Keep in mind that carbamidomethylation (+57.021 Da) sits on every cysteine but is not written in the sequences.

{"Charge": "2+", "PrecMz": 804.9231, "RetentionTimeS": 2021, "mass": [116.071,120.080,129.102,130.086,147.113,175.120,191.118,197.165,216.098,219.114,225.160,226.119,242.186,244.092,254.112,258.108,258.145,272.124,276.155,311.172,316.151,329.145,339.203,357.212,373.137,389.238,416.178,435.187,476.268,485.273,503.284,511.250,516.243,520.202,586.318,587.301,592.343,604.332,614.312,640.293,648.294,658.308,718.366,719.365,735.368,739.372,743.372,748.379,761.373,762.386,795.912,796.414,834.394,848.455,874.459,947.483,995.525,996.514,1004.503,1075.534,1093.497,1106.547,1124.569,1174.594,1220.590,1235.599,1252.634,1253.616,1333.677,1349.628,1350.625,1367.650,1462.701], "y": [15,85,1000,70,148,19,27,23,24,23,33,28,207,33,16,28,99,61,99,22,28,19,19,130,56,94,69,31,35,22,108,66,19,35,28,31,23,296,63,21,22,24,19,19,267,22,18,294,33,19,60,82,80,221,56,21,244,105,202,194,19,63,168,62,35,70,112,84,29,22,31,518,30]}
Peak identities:
147.113 → y1 +K
276.155 → y2 +E
389.238 → y3 +L
503.284 → y4 +N
604.332 → y5 +T
735.368 → y6 +M
848.455 → y7 +L
995.525 → y8 +F
1124.569 → y9 +E
1252.634 → y10 +Q
1367.650 → y11 +D
748.379 → y12++ +K
242.186 → b2 +LK
357.212 → b3 +D
485.273 → b4 +Q
614.312 → b5 +E
761.373 → b6 +F
874.459 → b7 +L
1106.547 → b9 +MT
1220.590 → b10 +N
1333.677 → b11 +L
1462.701 → b12 +E
129.102 → y1-H2O
130.086 → y1-NH3
258.145 → y2-H2O
586.318 → y5-H2O
587.301 → y5-NH3
1235.599 → y10-NH3
1349.628 → y11-H2O
1350.625 → y11-NH3
739.372 → y12-H2O++
225.160 → b2-NH3
339.203 → b3-H2O
743.372 → b6-H2O
795.912 → precursor-H2O++
796.414 → precursor-NH3++
216.098 → int. TN
244.092 → int. DQ
258.108 → int. QE
373.137 → int. DQE
520.202 → int. DQEF
120.080 → immonium F
Proposed peptide: LKDQEFLMTNLEK
Probability correct: 0.90
Elemental formula: C71H117N17O23S
Calculated mass: 1607.8229 Da
Precursor error: +5.4 ppm
Cleavages seen: 12 of 12
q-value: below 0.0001
Observed mass: 1607.832 Da
Order not shown by the fragments: none
Likely interfering peptide: FASEVAGIDDLGTTGR (2+, m/z 804.90): y1 175.120, b2 219.114, b4 435.187, y7 719.365, y8 834.394, y9 947.483, y10 1004.503, y11 1075.534

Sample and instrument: The sample originates from Nezara viridula. Recorded for this sample: material: salivary glands; sex and stage: mature female; extract: soluble protein extract, trypsin digest. The protease here was trypsin. Instrument for these spectra: Q Exactive Plus.